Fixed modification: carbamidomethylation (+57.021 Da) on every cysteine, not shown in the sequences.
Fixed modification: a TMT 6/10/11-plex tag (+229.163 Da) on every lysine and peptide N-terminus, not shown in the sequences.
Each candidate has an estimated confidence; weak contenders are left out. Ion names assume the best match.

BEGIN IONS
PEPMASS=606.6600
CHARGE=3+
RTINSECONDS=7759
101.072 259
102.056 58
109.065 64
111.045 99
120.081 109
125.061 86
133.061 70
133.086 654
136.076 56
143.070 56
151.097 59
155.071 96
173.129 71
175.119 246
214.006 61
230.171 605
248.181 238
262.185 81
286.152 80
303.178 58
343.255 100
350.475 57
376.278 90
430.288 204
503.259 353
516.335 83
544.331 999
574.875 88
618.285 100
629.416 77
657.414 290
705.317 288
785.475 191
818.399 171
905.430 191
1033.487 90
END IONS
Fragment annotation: 175.119 y1, 303.178 y2, 503.259 y4, 618.285 y5, 705.317 y6, 818.399 y7, 905.430 y8, 1033.487 y9, 343.255 b1, 430.288 b2, 544.331 b3, 657.414 b4, 785.475 b5, 286.152 y2-NH3, 516.335 a3, 629.416 a4, 101.072 Q immonium, 102.056 E immonium, 230.171 cleaved tag
Proposed peptide: ISNLQQSISDAEQR (confidence 0.99)
Modifications: only the fixed ones
Formula: C72[13C]4H129N22[15N]O28
Mass error: +5.5 ppm
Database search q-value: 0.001
Taxon: Homo sapiens
Residues whose order the peaks leave open: A11-E12

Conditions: Source species: Mus musculus. Experimental condition: material: pancreatic islets; extract: acyl-RAC palmitoylated protein enrichment. Digestion was done with trypsin. Instrument = Q Exactive HF.